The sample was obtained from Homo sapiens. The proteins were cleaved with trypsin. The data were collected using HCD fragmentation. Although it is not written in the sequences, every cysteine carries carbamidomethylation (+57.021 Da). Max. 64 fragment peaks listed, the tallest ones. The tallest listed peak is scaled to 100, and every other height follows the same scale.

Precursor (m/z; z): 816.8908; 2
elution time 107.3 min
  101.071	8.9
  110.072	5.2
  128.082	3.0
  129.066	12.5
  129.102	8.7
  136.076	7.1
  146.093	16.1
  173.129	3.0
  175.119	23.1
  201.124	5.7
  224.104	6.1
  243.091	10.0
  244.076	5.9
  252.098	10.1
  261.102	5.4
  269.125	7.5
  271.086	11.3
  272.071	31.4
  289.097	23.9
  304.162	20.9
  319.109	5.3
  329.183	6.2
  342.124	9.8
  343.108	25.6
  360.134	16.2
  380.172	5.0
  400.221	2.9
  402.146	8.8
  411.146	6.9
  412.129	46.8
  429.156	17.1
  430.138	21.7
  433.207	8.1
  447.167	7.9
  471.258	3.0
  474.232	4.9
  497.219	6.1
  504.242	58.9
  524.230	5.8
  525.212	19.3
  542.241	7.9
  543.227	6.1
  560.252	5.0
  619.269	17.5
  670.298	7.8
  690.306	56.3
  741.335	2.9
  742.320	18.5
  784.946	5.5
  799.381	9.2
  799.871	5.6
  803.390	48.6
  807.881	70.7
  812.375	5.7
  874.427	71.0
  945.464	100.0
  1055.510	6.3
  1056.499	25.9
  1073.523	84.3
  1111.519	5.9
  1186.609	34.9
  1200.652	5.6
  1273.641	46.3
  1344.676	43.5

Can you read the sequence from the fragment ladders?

The precursor at m/z 816.8908, charge 2+, has a neutral mass of 1631.767 Da.

y-ion series, C-terminus onward, starting at 19.018 (water plus a proton):
y1 175.119: +156.101 = R
y2 304.162: +129.043 = perhaps E
y3 433.207: +129.045 = E
y4 504.242: +71.035 = A
y5 619.269: +115.027 = D
y6 690.306: +71.037 = A
y7 803.390: +113.084 = L/I
y8 874.427: +71.037 = A
y9 945.464: +71.037 = A
y10 1073.523: +128.059 = Q
y11 1186.609: +113.086 = L/I
y12 1273.641: +87.032 = S
y13 1344.676: +71.035 = A
MH+ exceeds the last y ion by 288.10, corresponding to possibly C(+57.02) + Q

b series, N-terminal residue first, counted from a proton (1.007):
b2 289.097: +288.090 = possibly C(+57.02) + Q
b3 360.134: +71.037 = A
b4 447.167: +87.033 = S
b5 560.252: +113.085 = L/I

These steps get as far as [288.090 Da]ASLQAALADAE[129.043 Da]R, leaving the gaps open. Mass does not tell L from I, so L stands for either.

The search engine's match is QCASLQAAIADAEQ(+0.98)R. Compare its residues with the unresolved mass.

The gap of 288.090 is QC(+57.02), calculated 288.089.
The gap of 129.043 is Q(+0.98), calculated 129.043.
Its calculated mass is 1631.757 Da, and the precursor gives 1631.767.

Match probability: 99%
What each peak is: 101.071 = a1; 173.129 = internal SL-CO; 175.119 = y1; 201.124 = internal SL; 261.102 = a2; 271.086 = b2-H2O; 272.071 = b2-NH3; 289.097 = b2; 304.162 = y2; 319.109 = internal CAS; 329.183 = internal SLQ; 342.124 = b3-H2O; 343.108 = b3-NH3; 360.134 = b3; 400.221 = internal ASLQ; 429.156 = b4-H2O; 430.138 = b4-NH3; 433.207 = y3; 447.167 = b4; 504.242 = y4; 542.241 = b5-H2O; 543.227 = b5-NH3; 560.252 = b5; 619.269 = y5; 670.298 = b6-H2O; 690.306 = y6; 741.335 = b7-H2O; 742.320 = b7-NH3; 803.390 = y7; 807.881 = parent-H2O²⁺; 812.375 = b8-H2O; 874.427 = y8; 945.464 = y9; 1055.510 = y10-H2O; 1056.499 = y10-NH3; 1073.523 = y10; 1111.519 = b11-H2O; 1186.609 = y11; 1273.641 = y12; 1344.676 = y13